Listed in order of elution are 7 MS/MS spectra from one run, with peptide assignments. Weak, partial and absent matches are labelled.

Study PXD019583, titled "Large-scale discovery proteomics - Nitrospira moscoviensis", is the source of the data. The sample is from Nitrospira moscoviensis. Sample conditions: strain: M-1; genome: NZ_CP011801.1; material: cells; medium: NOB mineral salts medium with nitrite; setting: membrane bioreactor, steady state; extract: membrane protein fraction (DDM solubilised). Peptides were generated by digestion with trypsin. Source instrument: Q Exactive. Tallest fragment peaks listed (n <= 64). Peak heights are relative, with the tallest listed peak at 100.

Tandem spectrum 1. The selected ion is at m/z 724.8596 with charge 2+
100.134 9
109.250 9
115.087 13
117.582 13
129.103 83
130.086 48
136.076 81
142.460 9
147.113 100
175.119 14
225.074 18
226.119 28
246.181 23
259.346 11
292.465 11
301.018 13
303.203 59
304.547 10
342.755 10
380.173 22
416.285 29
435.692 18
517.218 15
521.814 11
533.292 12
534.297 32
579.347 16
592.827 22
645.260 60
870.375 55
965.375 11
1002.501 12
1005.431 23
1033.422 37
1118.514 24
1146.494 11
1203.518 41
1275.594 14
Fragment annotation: 147.113 (y1), 246.181 (y2), 303.203 (y3), 416.285 (y4), 579.347 (y5), 645.260 (b6), 870.375 (b8), 435.692 (b8++), 1033.422 (b9), 517.218 (b9++), 1203.518 (b11), 129.103 (y1-H2O), 130.086 (y1-NH3), 226.119 (internal PQ), 136.076 (imm Y)
Shortlist: {"N(+0.98)GRDSNPQYLGVK": "80%", "NGRDSN(+0.98)PQYLGVK": "10%"}
Protein match: Large ribosomal subunit protein bL27 (rpmA, A0A0K2G8Y6); Observed mass: 1447.705 Da

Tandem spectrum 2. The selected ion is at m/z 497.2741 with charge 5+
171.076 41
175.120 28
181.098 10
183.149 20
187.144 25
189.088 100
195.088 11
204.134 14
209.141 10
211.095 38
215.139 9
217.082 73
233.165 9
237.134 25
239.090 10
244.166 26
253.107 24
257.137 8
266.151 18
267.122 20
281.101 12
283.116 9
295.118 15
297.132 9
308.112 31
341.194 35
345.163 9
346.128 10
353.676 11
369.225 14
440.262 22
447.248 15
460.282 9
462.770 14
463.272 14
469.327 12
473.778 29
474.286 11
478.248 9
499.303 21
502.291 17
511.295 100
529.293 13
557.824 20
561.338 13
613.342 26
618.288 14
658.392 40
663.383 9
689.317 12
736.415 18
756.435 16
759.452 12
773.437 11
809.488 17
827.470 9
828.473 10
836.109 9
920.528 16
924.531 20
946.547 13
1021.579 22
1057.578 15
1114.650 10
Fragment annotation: 204.134 (y2), 341.194 (y3), 440.262 (y4), 756.435 (y7), 827.470 (y8), 924.531 (y9), 462.770 (y9++), 1021.579 (y10), 511.295 (y10++), 217.082 (b2), 346.128 (b3), 502.291 (y10-H2O++), 189.088 (a2), 266.151 (internal PAP), 463.272 (y9++ iso1), 828.473 (y8 iso1)
Shortlist: {"SEEPIELRTVHPAPPASTKVHGK with an M+2 precursor": "90%"}
Protein match: Putative monohem cytochrome c (NITMOv2_3641, A0A0K2GGE8); Observed mass: 2481.334 Da (M+2 peak); Residues whose order the peaks leave open: S1-E2, P4-A13, S17-K19, G22-K23

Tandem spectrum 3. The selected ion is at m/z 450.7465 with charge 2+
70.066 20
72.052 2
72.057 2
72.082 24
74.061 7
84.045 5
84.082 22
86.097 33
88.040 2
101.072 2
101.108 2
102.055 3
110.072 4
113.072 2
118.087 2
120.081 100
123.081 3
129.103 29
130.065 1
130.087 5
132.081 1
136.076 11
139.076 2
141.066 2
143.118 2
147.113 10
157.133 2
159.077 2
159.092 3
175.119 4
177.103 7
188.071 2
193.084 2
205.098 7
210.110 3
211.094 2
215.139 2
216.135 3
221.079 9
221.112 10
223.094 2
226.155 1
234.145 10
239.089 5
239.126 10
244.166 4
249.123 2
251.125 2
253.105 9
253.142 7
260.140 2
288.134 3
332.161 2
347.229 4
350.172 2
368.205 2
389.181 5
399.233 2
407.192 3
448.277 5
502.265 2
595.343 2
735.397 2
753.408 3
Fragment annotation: 147.113 (y1), 234.145 (y2), 347.229 (y3), 448.277 (y4), 595.343 (y5), 205.098 (b2), 129.103 (y1-H2O), 130.087 (y1-NH3), 216.135 (y2-H2O), 368.205 (y7-H2O++), 288.134 (b3-H2O), 177.103 (a2), 141.066 (internal GT-H2O), 159.077 (internal GT), 215.139 (internal TI), 249.123 (internal TF), 332.161 (internal TFT-H2O), 350.172 (internal TFT), 407.192 (internal GTFT), 74.061 (imm T), 84.082 (imm K-NH3), 86.097 (imm L/I), 101.108 (imm K), 120.081 (imm F)
Shortlist: {"FGTFTISK": "98%"}
Protein match: HU, DNA-binding transcriptional regulator, beta subunit (hupB, A0A0K2G735); Observed mass: 899.478 Da; Residues whose order the peaks leave open: F1-G2

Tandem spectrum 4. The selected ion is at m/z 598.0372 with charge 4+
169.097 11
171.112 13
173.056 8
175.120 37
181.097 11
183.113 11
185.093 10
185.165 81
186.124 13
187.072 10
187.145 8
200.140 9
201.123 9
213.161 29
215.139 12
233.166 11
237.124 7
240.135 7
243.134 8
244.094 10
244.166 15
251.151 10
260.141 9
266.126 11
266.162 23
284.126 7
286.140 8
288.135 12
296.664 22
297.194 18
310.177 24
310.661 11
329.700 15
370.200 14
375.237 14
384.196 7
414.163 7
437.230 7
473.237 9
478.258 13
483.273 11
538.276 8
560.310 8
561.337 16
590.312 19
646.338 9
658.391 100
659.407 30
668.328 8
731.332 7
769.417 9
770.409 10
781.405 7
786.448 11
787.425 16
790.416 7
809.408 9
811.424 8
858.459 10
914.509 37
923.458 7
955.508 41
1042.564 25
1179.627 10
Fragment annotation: 310.177 (y2), 473.237 (y3), 237.124 (y3++), 787.425 (y5), 858.459 (y6), 955.508 (y7), 478.258 (y7++), 266.162 (b2), 668.328 (b6), 260.141 (b5-H2O++)
Shortlist: {"HKPSSMFLGDADM(+15.99)PAKWYYK with an M+1 precursor": "55%", "HKPSSM(+15.99)FLGDADMPAKWYYK with an M+1 precursor": "30%"}
Protein match: Rieske iron-sulfur protein (NITMOv2_4519, A0A0K2GIW0); Observed mass: 2388.120 Da (M+1 peak)

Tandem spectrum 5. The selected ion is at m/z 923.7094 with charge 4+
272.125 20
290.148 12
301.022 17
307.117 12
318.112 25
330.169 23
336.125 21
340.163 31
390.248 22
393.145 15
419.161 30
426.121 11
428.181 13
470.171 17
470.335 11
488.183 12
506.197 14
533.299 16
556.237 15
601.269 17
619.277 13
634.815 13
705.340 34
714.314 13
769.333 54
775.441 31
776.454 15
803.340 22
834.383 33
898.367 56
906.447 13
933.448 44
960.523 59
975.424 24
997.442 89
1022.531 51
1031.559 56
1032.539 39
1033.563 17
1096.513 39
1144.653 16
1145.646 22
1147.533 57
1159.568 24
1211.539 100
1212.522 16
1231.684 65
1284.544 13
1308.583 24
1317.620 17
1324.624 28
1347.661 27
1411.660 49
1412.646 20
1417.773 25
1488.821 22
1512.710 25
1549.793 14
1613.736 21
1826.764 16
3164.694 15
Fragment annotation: 390.248 (y3), 775.441 (y7), 960.523 (y9), 1031.559 (y10), 1144.653 (y11), 1231.684 (y12), 1417.773 (y14), 1488.821 (y15), 1022.531 (y21++), 330.169 (b3), 340.163 (internal PNQ), 428.181 (internal PSGGE), 556.237 (internal PSGGEQ)
Shortlist: {"SLEPNQSNFDKISDAPSGGEQASVSLAGQSAQVSRK with an M+2 precursor": "70%", "SLEPN(+0.98)QSNFDKISDAPSGGEQASVSLAGQSAQVSRK with an M+1 precursor": "10%", "SLEPNQSN(+0.98)FDKISDAPSGGEQASVSLAGQSAQVSRK with an M+1 precursor": "10%"}
Protein match: Signal peptidase I (lepB, A0A0K2GFH6); Observed mass: 3690.808 Da (M+2 peak)

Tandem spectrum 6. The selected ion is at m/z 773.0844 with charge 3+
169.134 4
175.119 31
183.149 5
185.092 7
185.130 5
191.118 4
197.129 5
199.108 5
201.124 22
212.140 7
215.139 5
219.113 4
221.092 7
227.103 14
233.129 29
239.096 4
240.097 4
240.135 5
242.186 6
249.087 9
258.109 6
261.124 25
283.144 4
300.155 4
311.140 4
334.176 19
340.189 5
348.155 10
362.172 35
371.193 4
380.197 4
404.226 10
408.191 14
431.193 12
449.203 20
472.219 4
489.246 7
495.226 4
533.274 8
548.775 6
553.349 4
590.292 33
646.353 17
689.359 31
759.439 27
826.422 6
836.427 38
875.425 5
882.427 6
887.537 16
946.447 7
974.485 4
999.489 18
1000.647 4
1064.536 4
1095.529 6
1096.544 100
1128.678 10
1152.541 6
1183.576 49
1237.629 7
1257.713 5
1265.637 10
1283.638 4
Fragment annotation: 175.119 (y1), 404.226 (y4), 533.274 (y5), 646.353 (y6), 759.439 (y7), 887.537 (y8), 1128.678 (y11), 1257.713 (y12), 946.447 (b9), 212.140 (b2-CH4SO)
Shortlist: {"KM(+15.99)ADLNAADLEGAIKIIEGTAR with an M+1 precursor": "90%"}
Protein match: Large ribosomal subunit protein uL11 (rplK, A0A0K2G9T3); Observed mass: 2316.231 Da (M+1 peak); Residues whose order the peaks leave open: K1-D9, G12-I14, G19-A21

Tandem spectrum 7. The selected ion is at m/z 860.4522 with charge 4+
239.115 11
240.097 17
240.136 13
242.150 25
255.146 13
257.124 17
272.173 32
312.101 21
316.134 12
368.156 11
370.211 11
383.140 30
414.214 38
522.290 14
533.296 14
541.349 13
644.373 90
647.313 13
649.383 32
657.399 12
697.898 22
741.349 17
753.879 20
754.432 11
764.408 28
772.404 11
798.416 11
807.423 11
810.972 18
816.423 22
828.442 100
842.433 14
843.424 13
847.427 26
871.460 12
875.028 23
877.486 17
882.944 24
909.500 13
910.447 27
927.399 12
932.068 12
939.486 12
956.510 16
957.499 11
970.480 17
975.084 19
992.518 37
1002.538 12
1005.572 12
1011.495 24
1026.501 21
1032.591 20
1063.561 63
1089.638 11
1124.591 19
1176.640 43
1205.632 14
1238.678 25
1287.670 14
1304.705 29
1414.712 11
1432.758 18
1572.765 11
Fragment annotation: 649.383 (y5), 764.408 (y6), 877.486 (y7), 992.518 (y8), 1063.561 (y9), 1176.640 (y10), 1304.705 (y11), 1432.758 (y12), 956.510 (b9), 847.427 (b16++), 882.944 (b17++), 939.486 (b18++), 1287.670 (y11-NH3), 772.404 (y13-NH3++), 828.442 (y14-H2O++), 242.150 (internal VAA), 370.211 (internal LQQ)
Shortlist: {"VLKESQDVGHAEETVAALQQQLADLDAQFKR with an M+1 precursor": "90%"}
Protein match: ATP-binding protein (NITMOv2_0506, A0A0K2G8N2); Observed mass: 3437.780 Da (M+1 peak); Residues whose order the peaks leave open: V1-G9, H10-A16, A27-R31